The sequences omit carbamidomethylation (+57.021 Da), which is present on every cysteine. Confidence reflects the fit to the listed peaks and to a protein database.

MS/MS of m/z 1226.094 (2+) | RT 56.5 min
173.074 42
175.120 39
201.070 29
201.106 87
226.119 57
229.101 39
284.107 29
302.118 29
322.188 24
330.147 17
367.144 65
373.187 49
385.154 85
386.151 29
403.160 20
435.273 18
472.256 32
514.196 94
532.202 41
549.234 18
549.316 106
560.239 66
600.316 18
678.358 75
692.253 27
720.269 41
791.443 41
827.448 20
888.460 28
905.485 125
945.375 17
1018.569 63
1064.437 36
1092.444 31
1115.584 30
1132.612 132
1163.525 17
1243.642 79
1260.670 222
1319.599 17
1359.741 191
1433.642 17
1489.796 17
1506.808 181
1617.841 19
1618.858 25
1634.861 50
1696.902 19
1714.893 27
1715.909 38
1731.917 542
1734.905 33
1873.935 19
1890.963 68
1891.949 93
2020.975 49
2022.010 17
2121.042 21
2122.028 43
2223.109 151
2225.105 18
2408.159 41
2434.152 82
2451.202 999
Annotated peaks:
m/z 175.12: y1
m/z 226.12: int PQ
m/z 229.10: b2-H2O
m/z 322.19: y2
m/z 330.15: b3
m/z 373.19: int PQF
m/z 386.15: int CPQ
m/z 435.27: y3
m/z 472.26: int PQFV
m/z 549.32: y4
m/z 560.24: b5
m/z 600.32: int PQFVQ
m/z 678.36: y5
m/z 720.27: b6
m/z 791.44: y6
m/z 888.46: y7-NH3
m/z 905.49: y7
m/z 945.38: b8
m/z 1018.57: y8
m/z 1092.44: b9
m/z 1115.58: y9-NH3
m/z 1132.61: y9
m/z 1243.64: y10-NH3
m/z 1260.67: y10
m/z 1359.74: y11
m/z 1489.80: y12-NH3
m/z 1506.81: y12
m/z 1617.84: y13-NH3
m/z 1618.86: y13-NH3 13C
m/z 1634.86: y13
m/z 1714.89: y14-NH3
m/z 1715.91: y14-NH3 13C
m/z 1731.92: y14
m/z 1873.94: y15-H2O
m/z 1891.95: y15
m/z 2020.98: y16
m/z 2122.03: y17
Call: M(ox)VT(-h2o)TECPQFVQNINIENLFR [low, 50%]; M(ox)VTT(-h2o)ECPQFVQNINIENLFR [very low, 5%]
Measured neutral mass: 2450.173 Da

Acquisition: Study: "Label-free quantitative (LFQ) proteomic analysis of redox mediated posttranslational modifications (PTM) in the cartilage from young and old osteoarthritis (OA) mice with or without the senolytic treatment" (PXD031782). Organism of origin: Mus musculus. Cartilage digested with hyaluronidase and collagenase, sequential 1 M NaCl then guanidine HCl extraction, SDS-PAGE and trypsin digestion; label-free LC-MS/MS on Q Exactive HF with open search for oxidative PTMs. Sample conditions: strain: C57BL/6; material: knee joint cartilage; health: osteoarthritis (anterior cruciate ligament transection). The sample was digested using trypsin. Analysis was carried out on Q Exactive HF.